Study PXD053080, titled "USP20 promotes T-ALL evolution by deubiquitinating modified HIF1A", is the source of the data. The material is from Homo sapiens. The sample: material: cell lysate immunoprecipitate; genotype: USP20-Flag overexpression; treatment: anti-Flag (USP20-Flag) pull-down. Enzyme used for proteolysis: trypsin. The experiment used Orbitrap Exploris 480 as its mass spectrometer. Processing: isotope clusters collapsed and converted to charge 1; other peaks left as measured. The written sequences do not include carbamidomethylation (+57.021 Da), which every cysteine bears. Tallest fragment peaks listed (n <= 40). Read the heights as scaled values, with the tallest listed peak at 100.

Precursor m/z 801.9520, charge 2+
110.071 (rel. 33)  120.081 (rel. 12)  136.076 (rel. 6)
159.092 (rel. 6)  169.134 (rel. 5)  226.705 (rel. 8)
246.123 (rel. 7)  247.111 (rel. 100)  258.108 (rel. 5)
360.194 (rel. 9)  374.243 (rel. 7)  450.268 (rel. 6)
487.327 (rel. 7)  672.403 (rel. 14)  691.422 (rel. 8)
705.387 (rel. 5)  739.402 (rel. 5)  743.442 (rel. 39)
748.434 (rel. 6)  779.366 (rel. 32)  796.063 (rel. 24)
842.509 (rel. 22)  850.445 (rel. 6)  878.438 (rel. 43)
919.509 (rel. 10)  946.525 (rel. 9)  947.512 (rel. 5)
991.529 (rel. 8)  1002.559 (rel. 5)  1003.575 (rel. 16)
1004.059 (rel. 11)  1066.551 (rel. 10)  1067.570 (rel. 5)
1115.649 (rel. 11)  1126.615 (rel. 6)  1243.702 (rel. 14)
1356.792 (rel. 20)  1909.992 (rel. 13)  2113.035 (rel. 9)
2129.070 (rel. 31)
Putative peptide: VAAPVGPVGPTPTVLPM (fairly high)
Formula: C74H123N17O20S | Theoretical neutral mass: 1601.8851 Da | Cleavages seen: 4 of 16 | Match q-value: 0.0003 | From protein: Splicing factor 3B subunit 2 (SF3B2, Q13435) | Position in protein: 223-239 | Taxon: Homo sapiens | Measured neutral mass: 1601.889 Da | Specificity: one end was not made by the enzyme | Stretches of unproven order: V1-G9, P10-T11, P12-V14, P16-M17
Assignments: y2 = 247.111, y3 = 360.194, b9 = 748.434, b11 = 946.525, b14 = 1243.702, b15 = 1356.792, b13-H2O = 1126.615, int(PVGPV) = 450.268